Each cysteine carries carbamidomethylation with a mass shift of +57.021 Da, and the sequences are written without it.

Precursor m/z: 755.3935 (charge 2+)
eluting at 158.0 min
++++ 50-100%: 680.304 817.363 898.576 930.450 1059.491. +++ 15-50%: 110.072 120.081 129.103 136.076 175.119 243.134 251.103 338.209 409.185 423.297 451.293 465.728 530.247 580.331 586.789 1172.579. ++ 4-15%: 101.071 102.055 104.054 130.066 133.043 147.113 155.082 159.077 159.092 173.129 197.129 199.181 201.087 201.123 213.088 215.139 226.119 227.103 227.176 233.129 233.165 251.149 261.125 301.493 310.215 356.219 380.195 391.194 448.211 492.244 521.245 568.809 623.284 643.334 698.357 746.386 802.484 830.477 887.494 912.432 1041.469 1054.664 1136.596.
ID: [-17.0265]-QILIELHGMTSER
Assignment confidence: 99%
Modifications: cyclisation to pyroglutamate on the N-terminus
Molecular formula: C65H108N18O21S
Calculated mass: 1508.7657 Da
Precursor mass error: +4.5 ppm
Bond coverage: 10 of 12
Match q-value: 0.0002
Observed mass: 1508.772 Da
Order not fixed by the main ion series: Q1-I2, S11-E12
Annotated peaks: immonium Q at 101.071; immonium E at 102.055; immonium M at 104.054; immonium H at 110.072; y1 at 175.119; a2 at 197.129; int(IL-CO) at 199.181; int(IE-CO) at 215.139; int(IL) at 227.176; int(IE) at 243.134; int(LH) at 251.149; a3 at 310.215; b3 at 338.209; int(LIE) at 356.219; int(ELH) at 380.195; y3 at 391.194; y7 2+ at 409.185; a4 at 423.297; b4 at 451.293; y8 2+ at 465.728; y4 at 492.244; y9-H2O 2+ at 521.245; y9 2+ at 530.247; b5 at 580.331; y10 2+ at 586.789; y5 at 623.284; y11 2+ at 643.334; y6 at 680.304; prec-H2O 2+ at 746.386; a7 at 802.484; y7 at 817.363; b7 at 830.477; b8 at 887.494; y8-H2O at 912.432; y8 at 930.450; y9 at 1059.491; y10 at 1172.579

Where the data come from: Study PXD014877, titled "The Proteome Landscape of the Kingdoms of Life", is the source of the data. Experimental condition: organism: Gallus gallus; fraction: high-pH fraction 7. The proteins underwent trypsin digestion. The peptide ions were fragmented by HCD; the mass spectrometer was Q Exactive.